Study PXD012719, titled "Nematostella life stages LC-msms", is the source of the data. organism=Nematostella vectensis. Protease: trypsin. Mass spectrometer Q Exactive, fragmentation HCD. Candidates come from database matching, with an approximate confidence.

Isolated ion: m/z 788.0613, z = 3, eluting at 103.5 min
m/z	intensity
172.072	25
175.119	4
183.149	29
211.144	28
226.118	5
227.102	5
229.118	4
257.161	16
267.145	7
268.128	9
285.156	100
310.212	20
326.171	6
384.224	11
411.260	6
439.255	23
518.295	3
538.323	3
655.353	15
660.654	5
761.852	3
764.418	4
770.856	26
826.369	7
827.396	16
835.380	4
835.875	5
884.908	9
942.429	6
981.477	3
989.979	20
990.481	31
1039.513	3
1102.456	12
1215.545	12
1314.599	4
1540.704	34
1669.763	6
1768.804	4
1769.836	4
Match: NGLVPIVEPEVLC(cam)DGDHTLER 0.99
Mods: carbamidomethylation on C13
Precursor error: -0.6 ppm
Explained intensity: 93%
Backbone bonds with an ion: 14 of 20
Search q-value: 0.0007
Protein match: Fructose-bisphosphate aldolase (NEMVEDRAFT_v1g244812, A7SF13)
Location: 179-199
Organism: Nematostella vectensis
Neutral mass: 2361.162 Da
Annotated peaks: 285.156 b3; 1540.704 y13; 990.481 y17++ isotope; 183.149 internal-PI-CO; 211.144 internal-PI; 770.856 y13++; 172.072 b2; 439.255 internal-PIVE; 989.979 y17++; 310.212 internal-LVP; 257.161 a3; 827.396 y7; 655.353 y5; 1215.545 y10; 1102.456 y9; 384.224 b4; 268.128 b3-NH3; 884.908 y15++; 826.369 y14-H2O++; 267.145 b3-H2O; 326.171 internal-VEP; 942.429 y8; 227.102 internal-EP; 835.875 y14++ isotope; 1314.599 y11; 229.118 internal-VE; 835.380 y14++; 1768.804 y15; 175.119 y1; 761.852 y13-H2O++; 1039.513 y18++; 518.295 y4